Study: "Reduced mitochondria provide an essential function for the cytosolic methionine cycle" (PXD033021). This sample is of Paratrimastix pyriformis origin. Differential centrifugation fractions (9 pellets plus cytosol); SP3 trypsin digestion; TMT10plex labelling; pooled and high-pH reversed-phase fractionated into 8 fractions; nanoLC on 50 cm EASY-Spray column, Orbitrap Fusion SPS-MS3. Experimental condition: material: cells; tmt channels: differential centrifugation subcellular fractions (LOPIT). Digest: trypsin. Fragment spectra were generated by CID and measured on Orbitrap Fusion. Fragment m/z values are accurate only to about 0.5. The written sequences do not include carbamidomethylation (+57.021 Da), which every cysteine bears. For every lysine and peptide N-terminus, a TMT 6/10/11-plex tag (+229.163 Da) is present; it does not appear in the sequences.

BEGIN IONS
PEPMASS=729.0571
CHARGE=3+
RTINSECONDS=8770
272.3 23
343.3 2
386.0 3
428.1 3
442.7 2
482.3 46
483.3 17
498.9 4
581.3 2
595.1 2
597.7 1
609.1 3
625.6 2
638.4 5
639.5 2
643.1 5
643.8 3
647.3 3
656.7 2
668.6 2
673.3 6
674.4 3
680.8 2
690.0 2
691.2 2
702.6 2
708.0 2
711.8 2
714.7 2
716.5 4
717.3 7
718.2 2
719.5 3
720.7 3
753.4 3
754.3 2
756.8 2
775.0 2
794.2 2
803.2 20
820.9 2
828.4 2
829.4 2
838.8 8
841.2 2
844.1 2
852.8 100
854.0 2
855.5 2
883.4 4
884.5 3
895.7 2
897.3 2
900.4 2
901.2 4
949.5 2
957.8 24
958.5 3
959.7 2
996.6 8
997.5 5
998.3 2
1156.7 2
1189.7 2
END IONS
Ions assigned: y_2 at 272.3 | b_1 at 343.3 | y_4 at 482.3 | y_4 M+1 at 483.3 | y_5 at 581.3 | y_6 at 638.4 | y_6 M+1 at 639.5 | b_4 at 673.3 | b_4 M+1 at 674.4 | y_13^2 at 756.8 | b_12^2 at 803.2 | b_13^2 at 852.8 | b_14^2 at 901.2 | b_15^2 at 957.8 | b_7 at 996.6 | b_7 M+1 at 997.5 | b_8 at 1156.7
Sequences that fit:
1. ISENPILCEFDGVPIPR (confident, 99%)
Chemical formula: C95[13C]4H158N23[15N]O29S
Calculated monoisotopic mass: 2184.1452 Da
Mass error: +2.0 ppm
Matched intensity: 69%
Backbone bonds with an ion: 9 of 16
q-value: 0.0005
Protein's organism: Paratrimastix pyriformis
Neutral mass: 2184.149 Da
Residues whose order the peaks leave open: S2-N4, P5-L7, E9-D11, P16-R17